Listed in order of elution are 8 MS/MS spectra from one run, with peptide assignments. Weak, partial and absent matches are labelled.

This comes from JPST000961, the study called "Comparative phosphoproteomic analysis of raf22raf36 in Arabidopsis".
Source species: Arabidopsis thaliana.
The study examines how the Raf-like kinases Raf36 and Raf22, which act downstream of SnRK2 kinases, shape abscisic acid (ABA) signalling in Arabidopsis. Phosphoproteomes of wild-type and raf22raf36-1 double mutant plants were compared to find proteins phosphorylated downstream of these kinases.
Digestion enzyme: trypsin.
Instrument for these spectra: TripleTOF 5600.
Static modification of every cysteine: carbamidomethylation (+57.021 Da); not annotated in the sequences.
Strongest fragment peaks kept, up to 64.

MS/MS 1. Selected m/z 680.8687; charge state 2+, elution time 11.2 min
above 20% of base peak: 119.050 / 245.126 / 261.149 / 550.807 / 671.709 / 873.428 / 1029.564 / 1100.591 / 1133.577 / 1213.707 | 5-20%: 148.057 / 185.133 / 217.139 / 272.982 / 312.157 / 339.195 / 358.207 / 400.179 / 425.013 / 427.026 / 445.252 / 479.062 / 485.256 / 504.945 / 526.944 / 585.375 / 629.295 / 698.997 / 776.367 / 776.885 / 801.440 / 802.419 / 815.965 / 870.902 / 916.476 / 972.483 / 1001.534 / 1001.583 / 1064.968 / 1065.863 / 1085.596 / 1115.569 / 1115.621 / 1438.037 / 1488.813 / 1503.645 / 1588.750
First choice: KVPFISEDIALE (0.99)
Cleavages seen: 6 of 11
From protein: Photosystem I reaction center subunit N, chloroplastic (PSAN, P49107)
Neutral mass: 1359.723 Da
Fragment assignments:
261.149 → y2
776.367 → y7
1133.577 → y10
585.375 → b5
801.440 → b7
916.476 → b8
1029.564 → b9
1100.591 → b10
550.807 → b10 2+
1115.569 → y10-H2O

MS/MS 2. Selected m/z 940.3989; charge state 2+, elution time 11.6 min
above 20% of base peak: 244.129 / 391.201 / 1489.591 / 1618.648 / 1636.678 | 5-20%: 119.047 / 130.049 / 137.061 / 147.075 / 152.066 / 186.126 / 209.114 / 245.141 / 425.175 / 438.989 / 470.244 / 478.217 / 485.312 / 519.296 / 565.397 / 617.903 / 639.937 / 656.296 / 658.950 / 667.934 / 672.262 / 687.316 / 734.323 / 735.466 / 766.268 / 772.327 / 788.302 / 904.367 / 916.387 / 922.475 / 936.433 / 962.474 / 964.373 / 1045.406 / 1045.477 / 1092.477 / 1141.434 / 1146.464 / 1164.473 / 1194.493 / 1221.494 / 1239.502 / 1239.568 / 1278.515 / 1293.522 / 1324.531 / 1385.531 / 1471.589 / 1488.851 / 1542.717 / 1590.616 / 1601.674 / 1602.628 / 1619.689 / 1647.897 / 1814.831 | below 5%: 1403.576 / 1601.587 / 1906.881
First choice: NVVCNFTEGAM[Oxidation]YSFPQ (0.99)
Cleavages seen: 10 of 15
Neutral mass: 1878.783 Da
Fragment assignments:
147.075 → y1
244.129 → y2
391.201 → y3
478.217 → y4
916.387 → y8
1045.406 → y9
1146.464 → y10
1293.522 → y11
734.323 → b6
1092.477 → b10
1239.502 → b11
1489.591 → b13
1636.678 → b14
130.049 → y1-NH3
1221.494 → b11-H2O
1385.531 → b12-NH3
1471.589 → b13-H2O
1618.648 → b14-H2O
186.126 → a2

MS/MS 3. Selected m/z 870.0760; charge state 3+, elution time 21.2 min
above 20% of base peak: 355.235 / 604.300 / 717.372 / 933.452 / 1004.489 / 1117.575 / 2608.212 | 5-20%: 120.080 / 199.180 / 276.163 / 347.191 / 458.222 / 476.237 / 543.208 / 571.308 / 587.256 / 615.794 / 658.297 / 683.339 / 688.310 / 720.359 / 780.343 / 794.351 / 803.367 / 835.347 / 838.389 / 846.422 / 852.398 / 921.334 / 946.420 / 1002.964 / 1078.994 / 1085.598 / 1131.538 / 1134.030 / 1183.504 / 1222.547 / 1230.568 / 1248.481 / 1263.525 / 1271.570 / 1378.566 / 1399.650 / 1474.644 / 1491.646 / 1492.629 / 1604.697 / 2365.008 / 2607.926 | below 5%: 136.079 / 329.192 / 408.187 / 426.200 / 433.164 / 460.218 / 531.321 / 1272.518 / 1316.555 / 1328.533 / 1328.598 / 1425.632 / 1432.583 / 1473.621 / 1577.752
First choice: ILQSES[Phospho]FKEEGYLASELQEAEK (0.90); else ILQS[Phospho]ESFKEEGYLASELQEAEK (0.10)
Cleavages seen: 12 of 21
Neutral mass: 2607.206 Da
Fragment assignments (first sequence):
347.191 → y3
476.237 → y4
604.300 → y5
717.372 → y6
846.422 → y7
933.452 → y8
1004.489 → y9
1117.575 → y10
355.235 → b3
571.308 → b5
1271.570 → b10
1328.598 → b11
1491.646 → b12
838.389 → b14 2+
946.420 → b16 2+
1002.964 → b17 2+
458.222 → y4-H2O
1577.752 → y14-H2O
2365.008 → y20-NH3
615.794 → b11-H3PO4 2+
1473.621 → b12-H2O
794.351 → b13-NH3 2+
1222.547 → b21-H2O 2+
199.180 → a2
2608.212 → precursor
120.080 → immonium F

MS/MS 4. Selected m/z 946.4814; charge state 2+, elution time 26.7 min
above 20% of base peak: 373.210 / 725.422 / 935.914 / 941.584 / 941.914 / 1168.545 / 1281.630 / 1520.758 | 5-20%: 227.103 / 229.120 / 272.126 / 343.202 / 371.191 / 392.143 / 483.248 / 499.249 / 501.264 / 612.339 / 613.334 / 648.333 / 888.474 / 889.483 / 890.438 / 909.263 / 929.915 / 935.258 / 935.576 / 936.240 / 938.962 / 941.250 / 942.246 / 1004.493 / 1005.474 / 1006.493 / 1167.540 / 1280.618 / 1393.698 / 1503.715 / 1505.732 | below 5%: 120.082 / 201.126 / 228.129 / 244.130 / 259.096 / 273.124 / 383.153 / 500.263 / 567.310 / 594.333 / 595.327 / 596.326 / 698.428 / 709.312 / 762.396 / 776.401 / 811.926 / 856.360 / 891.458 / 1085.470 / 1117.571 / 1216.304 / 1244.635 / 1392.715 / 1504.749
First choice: N[Deamidated]GVVQLIYNNQFQPEK (0.98)
Cleavages seen: 11 of 15
Neutral mass: 1890.948 Da
Fragment assignments:
373.210 → y3
501.264 → y4
648.333 → y5
776.401 → y6
890.438 → y7
1004.493 → y8
1167.540 → y9
1280.618 → y10
1393.698 → y11
272.126 → b3
371.191 → b4
499.249 → b5
612.339 → b6
725.422 → b7
888.474 → b8
1244.635 → b11
483.248 → y4-H2O
1504.749 → y12-NH3
594.333 → b6-H2O
244.130 → a3
120.082 → immonium F

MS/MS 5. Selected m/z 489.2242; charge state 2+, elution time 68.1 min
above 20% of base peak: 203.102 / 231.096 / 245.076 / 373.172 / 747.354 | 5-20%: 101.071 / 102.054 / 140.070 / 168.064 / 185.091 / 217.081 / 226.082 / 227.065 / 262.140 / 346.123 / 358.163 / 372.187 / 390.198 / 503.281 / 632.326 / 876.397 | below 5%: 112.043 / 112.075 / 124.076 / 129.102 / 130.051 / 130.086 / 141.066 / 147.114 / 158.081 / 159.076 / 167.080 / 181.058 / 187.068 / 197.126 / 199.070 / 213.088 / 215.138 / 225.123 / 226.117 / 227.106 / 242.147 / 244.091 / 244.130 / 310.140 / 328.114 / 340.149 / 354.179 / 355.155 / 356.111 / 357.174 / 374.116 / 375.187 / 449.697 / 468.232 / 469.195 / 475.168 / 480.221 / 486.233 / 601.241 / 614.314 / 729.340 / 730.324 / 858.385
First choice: TEDELQDK (0.99)
Cleavages seen: 7 of 7
From protein: Beta-casein (CSN2, P02666)
Neutral mass: 976.434 Da
Fragment assignments:
147.114 → y1
262.140 → y2
390.198 → y3
503.281 → y4
632.326 → y5
747.354 → y6
876.397 → y7
231.096 → b2
346.123 → b3
475.168 → b4
129.102 → y1-H2O
130.086 → y1-NH3
244.130 → y2-H2O
372.187 → y3-H2O
373.172 → y3-NH3
614.314 → y5-H2O
729.340 → y6-H2O
730.324 → y6-NH3
858.385 → y7-H2O
213.088 → b2-H2O
328.114 → b3-H2O
203.102 → a2
480.221 → precursor-H2O 2+
217.081 → internal-ED-CO
227.065 → internal-ED-H2O
244.091 → internal-QD
245.076 → internal-ED
340.149 → internal-DEL-H2O
358.163 → internal-DEL
101.071 → immonium Q
102.054 → immonium E

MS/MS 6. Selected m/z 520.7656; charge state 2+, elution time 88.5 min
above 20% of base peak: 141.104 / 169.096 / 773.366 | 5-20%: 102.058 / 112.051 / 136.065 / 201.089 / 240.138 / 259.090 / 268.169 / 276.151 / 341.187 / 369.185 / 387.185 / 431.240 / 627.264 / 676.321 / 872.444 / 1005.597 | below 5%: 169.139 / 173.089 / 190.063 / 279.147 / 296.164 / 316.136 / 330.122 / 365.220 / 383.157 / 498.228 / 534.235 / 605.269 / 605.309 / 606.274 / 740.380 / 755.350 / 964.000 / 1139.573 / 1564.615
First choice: PAVPAAEEEK (0.99)
Cleavages seen: 6 of 9
Neutral mass: 1039.517 Da
Fragment assignments:
276.151 → y2
534.235 → y4
605.269 → y5
676.321 → y6
773.366 → y7
387.185 → y7 2+
872.444 → y8
169.096 → b2
268.169 → b3
365.220 → b4
755.350 → y7-H2O
141.104 → a2
259.090 → internal-EE
627.264 → internal-PAAEEE

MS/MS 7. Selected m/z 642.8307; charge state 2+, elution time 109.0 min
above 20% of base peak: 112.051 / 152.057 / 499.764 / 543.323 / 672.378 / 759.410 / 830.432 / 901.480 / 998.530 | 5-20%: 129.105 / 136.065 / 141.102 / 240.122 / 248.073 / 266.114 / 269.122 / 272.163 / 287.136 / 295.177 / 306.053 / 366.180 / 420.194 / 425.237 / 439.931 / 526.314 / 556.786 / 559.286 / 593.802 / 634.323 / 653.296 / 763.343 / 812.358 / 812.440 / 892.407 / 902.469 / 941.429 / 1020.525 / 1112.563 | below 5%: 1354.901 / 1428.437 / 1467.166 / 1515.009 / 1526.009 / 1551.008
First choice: ATNPAASEPGTIR (0.99)
Cleavages seen: 7 of 12
From protein: Nucleoside diphosphate kinase 1 (NDK1, P39207)
Neutral mass: 1283.647 Da
Fragment assignments:
543.323 → y5
672.378 → y6
759.410 → y7
830.432 → y8
901.480 → y9
998.530 → y10
499.764 → y10 2+
1112.563 → y11
556.786 → y11 2+
287.136 → b3
812.440 → y8-H2O
269.122 → b3-H2O
366.180 → b4-H2O
634.323 → precursor-NH3 2+
272.163 → internal-GTI

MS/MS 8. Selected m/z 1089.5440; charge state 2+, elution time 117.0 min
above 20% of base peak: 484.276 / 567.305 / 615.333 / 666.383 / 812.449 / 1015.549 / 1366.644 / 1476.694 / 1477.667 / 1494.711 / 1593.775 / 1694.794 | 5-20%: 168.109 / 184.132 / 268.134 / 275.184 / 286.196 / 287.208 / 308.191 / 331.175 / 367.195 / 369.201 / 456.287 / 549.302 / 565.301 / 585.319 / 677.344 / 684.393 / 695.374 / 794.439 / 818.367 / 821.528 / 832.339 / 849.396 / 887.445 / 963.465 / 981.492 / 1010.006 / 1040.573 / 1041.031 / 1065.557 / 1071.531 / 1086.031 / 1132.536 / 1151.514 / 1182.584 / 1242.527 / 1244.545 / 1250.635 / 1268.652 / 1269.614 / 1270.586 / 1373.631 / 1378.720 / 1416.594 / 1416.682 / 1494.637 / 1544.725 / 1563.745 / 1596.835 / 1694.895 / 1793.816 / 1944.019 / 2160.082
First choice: SPTVVTVQPSS[Phospho]PRFPISTPT (0.80); else SPTVVTVQPS[Phospho]SPRFPISTPT (0.10)
Neutral mass: 2177.073 Da
Fragment assignments (first sequence):
615.333 → y6
1015.549 → y9
1366.644 → y12
1494.711 → y13
1593.775 → y14
1694.794 → y15
484.276 → b5
585.319 → b6
684.393 → b7
812.449 → b8
1416.682 → b13
1563.745 → b14
887.445 → b16 2+
981.492 → b18 2+
1268.652 → y12-H3PO4
1476.694 → y13-H2O
1477.667 → y13-NH3
1596.835 → y15-H3PO4
268.134 → b3-H2O
367.195 → b4-H2O
567.305 → b6-H2O
666.383 → b7-H2O
794.439 → b8-H2O
1065.557 → b11-H3PO4
1040.573 → precursor-H3PO4 2+